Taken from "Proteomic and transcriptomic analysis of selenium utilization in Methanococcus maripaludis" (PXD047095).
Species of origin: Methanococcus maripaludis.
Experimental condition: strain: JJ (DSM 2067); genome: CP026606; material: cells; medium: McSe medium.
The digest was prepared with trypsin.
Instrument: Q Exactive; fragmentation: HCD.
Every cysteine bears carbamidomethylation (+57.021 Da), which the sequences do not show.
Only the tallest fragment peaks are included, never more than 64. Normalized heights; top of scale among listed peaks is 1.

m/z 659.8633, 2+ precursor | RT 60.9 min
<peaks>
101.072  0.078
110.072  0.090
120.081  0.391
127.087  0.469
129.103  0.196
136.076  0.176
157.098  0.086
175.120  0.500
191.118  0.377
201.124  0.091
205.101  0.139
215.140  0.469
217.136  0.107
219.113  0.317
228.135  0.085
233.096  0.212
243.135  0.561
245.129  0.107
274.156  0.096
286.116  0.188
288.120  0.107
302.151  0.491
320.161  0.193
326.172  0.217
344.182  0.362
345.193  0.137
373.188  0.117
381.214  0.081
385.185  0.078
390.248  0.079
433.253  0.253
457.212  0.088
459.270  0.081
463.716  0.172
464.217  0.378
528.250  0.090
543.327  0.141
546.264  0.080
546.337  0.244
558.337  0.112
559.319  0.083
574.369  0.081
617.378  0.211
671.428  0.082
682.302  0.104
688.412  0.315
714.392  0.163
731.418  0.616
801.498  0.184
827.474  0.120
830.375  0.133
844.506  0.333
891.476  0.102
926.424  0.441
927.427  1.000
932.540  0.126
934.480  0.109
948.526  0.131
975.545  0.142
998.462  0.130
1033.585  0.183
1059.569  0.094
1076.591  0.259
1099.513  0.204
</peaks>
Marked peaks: y1 +R (175.12), y3 +SK[+43.0058] (433.25), y4 +I (546.34), y5 +A (617.38), y6 +N (731.42), y7 +I (844.51), y8 +M (975.55), y9 +T (1076.59), b2 +LE (243.14), b3 +T (344.18), y6-NH3 (714.39), y7-NH3 (827.47), y9-NH3 (1059.57), b3-H2O (326.17), b4-H2O (457.21), a2 (215.14)
Proposed sequence: LETMINAISK[+43.0058]R
Estimated confidence: probable
Chemical formula: C55H99N17O18S; Precursor mass error: +3.5 ppm; Neutral mass: 1317.712 Da; Order not shown by the fragments: L1-E2, S9-K10